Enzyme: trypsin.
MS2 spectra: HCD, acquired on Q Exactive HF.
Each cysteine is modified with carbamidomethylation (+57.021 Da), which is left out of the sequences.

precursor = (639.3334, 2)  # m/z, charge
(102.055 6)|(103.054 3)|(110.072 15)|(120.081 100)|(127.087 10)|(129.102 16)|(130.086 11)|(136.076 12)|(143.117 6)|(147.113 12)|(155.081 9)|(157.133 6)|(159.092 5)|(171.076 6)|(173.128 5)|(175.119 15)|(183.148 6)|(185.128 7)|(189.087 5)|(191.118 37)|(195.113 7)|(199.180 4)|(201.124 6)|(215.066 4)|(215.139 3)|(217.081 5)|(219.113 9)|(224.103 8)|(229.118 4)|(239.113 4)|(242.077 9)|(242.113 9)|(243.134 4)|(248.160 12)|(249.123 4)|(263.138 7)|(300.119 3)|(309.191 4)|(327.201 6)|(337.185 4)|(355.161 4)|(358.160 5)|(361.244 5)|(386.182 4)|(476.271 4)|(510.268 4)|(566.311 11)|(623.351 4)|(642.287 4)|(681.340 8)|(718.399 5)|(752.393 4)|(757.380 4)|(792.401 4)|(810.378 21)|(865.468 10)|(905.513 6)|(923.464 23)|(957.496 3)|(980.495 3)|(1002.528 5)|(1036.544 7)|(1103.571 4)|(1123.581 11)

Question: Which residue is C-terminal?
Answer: R, that is, arginine.

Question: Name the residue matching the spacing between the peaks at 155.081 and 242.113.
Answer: Observed 87.032, residue mass 87.032, matched to serine (S).

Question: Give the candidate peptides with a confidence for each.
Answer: GPSLLEDFIMR (very strong, 99%)

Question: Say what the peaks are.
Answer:
imm. F: 120.081
y7+: 923.464
y6+: 810.378
y1+: 175.119
y4+: 566.311
y9+: 1123.581
a2+: 127.087
b2+: 155.081
b3+: 242.113
b3-H2O+: 224.103
y5+: 681.340
y8+: 1036.544
imm. E: 102.055
int SL: 201.124
int LED: 358.160
int SL-CO: 173.128
int LE: 243.134
b4-H2O+: 337.185
y8-NH3++: 510.268
int LE-CO: 215.139